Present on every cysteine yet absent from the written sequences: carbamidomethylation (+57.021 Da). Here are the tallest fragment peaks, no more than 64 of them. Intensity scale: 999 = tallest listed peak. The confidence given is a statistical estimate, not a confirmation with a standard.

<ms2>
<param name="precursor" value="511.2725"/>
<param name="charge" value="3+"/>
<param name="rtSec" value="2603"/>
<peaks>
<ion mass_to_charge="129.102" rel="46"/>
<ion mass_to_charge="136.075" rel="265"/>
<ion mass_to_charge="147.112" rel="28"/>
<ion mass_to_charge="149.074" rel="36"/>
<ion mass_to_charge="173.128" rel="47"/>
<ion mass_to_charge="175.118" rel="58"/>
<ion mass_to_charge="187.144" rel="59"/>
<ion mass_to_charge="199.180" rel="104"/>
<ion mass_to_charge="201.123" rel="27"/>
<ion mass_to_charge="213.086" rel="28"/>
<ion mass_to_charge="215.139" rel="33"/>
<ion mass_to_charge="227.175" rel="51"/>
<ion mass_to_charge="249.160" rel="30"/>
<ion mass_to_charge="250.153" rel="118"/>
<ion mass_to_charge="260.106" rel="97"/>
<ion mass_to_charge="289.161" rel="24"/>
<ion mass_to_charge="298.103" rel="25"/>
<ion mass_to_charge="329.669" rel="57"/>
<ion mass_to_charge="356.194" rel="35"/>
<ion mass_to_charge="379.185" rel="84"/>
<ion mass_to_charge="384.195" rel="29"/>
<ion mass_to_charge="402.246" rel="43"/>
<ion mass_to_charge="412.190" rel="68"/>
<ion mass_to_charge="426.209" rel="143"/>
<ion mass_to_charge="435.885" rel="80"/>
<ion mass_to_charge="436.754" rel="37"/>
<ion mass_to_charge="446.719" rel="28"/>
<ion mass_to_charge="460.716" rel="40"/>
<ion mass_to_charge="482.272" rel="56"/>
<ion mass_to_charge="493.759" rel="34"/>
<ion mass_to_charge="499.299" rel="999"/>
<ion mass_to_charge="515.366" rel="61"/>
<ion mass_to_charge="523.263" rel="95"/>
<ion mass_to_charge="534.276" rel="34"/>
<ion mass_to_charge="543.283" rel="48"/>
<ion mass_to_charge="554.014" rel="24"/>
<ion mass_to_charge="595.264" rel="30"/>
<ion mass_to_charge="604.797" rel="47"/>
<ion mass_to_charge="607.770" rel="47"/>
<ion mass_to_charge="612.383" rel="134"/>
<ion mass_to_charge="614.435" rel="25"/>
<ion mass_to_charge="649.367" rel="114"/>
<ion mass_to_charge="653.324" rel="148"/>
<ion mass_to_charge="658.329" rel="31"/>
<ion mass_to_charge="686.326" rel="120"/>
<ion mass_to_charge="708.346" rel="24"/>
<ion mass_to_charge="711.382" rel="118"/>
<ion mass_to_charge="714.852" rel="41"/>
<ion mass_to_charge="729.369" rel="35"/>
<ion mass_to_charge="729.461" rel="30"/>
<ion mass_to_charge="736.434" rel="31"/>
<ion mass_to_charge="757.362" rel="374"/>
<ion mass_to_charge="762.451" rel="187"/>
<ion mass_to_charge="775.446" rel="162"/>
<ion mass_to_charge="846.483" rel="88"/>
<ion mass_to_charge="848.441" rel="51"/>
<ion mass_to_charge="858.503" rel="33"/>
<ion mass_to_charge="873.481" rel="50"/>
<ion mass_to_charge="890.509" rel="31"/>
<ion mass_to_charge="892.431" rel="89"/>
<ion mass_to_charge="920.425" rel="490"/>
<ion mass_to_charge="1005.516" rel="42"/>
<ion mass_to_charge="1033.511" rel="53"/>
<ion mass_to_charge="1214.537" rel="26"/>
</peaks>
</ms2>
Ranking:
1. GRPDPYAYIPLNR 0.99
Modifications: none
Elemental formula: C70H106N20O19
Matched intensity: 62%
Bonds covered: 9 of 12
Protein: RRP12-like protein (RRP12, Q5JTH9)
Residues: 1246-1258
Organism: Homo sapiens
Order not fixed by the main ion series: G1-D4
Ion assignments: 499.299 [y4]; 920.425 [b8]; 757.362 [b7]; 136.075 [Imm-Y]; 775.446 [y6]; 426.209 [b4]; 612.383 [y5]; 686.326 [b6]; 250.153 [y4++]; 523.263 [b5]; 892.431 [a8]; 846.483 [y7]; 379.185 [b7++]; 175.118 [y1]; 482.272 [y4-NH3]; 1033.511 [b9]; 402.246 [y3]; 1005.516 [a9]; 460.716 [b8++]; 729.369 [a7]; 658.329 [a6]; 213.086 [internal PD]; 289.161 [y2]

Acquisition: Source organism: Homo sapiens. Sample conditions: strain: JVM2; material: nuclear protein extract; genotype: BioID2-SOX11 fusion; treatment: doxycycline 0.1 ug/mL and biotin 50 uM; time: 24 h; extract: streptavidin pull-down of biotinylated proteins. Proteolysis was carried out with trypsin. Spectra were recorded on Orbitrap Fusion Lumos using HCD fragmentation.